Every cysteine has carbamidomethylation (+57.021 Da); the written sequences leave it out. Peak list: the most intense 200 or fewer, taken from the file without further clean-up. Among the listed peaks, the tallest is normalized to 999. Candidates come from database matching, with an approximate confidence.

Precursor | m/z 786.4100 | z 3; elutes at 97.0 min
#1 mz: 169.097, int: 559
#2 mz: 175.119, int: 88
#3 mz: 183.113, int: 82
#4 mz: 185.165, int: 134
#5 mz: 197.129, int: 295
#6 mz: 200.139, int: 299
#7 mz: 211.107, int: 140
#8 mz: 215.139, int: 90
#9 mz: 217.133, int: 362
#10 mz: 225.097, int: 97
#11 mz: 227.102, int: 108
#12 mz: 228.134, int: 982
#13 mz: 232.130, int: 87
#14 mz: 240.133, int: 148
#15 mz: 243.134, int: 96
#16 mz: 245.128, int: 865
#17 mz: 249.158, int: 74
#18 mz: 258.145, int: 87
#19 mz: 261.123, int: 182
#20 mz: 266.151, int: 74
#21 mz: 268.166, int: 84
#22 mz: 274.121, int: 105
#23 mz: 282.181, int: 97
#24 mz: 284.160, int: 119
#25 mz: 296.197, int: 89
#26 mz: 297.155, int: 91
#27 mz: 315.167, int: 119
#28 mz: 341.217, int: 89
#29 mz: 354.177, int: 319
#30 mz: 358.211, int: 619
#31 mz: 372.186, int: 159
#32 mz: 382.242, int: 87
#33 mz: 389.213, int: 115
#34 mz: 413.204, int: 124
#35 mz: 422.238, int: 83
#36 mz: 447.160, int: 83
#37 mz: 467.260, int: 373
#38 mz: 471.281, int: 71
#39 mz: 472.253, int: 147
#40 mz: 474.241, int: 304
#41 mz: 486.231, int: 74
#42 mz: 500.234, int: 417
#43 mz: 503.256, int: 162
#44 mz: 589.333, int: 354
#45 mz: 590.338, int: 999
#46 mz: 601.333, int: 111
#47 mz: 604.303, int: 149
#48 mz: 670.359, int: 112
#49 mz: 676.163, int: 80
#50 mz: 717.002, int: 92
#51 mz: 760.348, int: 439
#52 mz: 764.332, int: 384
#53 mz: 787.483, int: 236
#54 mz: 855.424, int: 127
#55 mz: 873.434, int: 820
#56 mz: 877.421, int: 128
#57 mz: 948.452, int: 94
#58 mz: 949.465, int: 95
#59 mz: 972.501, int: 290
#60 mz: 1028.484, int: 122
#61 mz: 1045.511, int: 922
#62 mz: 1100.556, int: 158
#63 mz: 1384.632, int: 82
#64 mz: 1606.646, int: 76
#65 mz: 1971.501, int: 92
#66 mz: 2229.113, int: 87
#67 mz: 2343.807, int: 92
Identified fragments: 266.15 int. PSV-H2O, 268.17 int. VPA, 282.18 int. PAI, 284.16 int. PSV, 341.22 int. IVQ, 372.19 y4-NH3, 389.21 y4, 413.20 int. PSVE, 486.23 y5-NH3, 500.23 b5, 503.26 y5, 601.33 int. PYIVQ, 604.30 y6, 760.35 b7, 764.33 y7, 855.42 b8-H2O, 873.43 b8, 877.42 y8, 948.45 y9, 972.50 b9, 1028.48 y10-NH3, 1045.51 y10, 1100.56 b10
Match: SPSVEPYIVQLVPAICTNAGNK 98%
Mods: only the fixed ones
Calculated mass: 2356.2097 Da
Cleavages seen: 12 of 21
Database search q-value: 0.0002
Taxon: Saccharomyces cerevisiae
Measured neutral mass: 2356.208 Da
Stretches of unproven order: S1-E5, P6-Y7, L11-V12, A19-K22

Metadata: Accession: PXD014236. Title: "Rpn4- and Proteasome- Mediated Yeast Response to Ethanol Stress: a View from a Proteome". The biological source of the sample is Saccharomyces cerevisiae. Sample conditions: medium: YPD. Digestion protease: trypsin. Instrument for these spectra: Q Exactive HF.